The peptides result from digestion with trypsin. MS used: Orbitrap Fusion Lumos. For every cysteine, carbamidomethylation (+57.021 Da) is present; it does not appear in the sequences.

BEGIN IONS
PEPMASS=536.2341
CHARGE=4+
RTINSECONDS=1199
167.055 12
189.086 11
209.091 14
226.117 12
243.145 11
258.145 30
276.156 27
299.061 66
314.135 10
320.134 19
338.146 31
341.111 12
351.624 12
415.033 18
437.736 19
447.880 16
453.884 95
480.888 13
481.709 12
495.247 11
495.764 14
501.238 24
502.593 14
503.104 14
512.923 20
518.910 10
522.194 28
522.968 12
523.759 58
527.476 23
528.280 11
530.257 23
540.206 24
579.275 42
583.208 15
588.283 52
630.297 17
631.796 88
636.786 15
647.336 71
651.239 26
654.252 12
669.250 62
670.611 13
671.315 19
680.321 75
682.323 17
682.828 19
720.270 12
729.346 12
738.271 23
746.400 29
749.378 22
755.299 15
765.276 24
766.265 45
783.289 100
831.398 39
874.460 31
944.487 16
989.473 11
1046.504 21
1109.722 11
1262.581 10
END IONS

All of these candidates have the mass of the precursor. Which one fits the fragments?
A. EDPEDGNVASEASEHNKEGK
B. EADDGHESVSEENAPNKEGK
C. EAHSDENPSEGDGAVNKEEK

C: EAHSDENPSEGDGAVNKEEK. b and y ion matches: 0 for A, 0 for B and 17 for C.

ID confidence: 0.99
Peak assignments: {"int(NK)": 243.145, "y2-H2O": 258.145, "y2": 276.156, "int(PSE)": 314.135, "b3-H2O": 320.134, "b3": 338.146, "y8++": 437.736, "y13+++": 453.884, "y9++": 495.247, "b5-H2O": 522.194, "y10++": 523.759, "b5": 540.206, "y11-H2O++": 579.275, "y11++": 588.283, "y12++": 631.796, "y5": 647.336, "b6-H2O": 651.239, "b13-H2O++": 654.252, "b6": 669.250, "y13-H2O++": 671.315, "y13++": 680.321, "y6": 746.400, "a7": 755.299, "b7-H2O": 765.276, "b7-NH3": 766.265, "b7": 783.289, "y8": 874.460, "y10": 1046.504, "y12": 1262.581}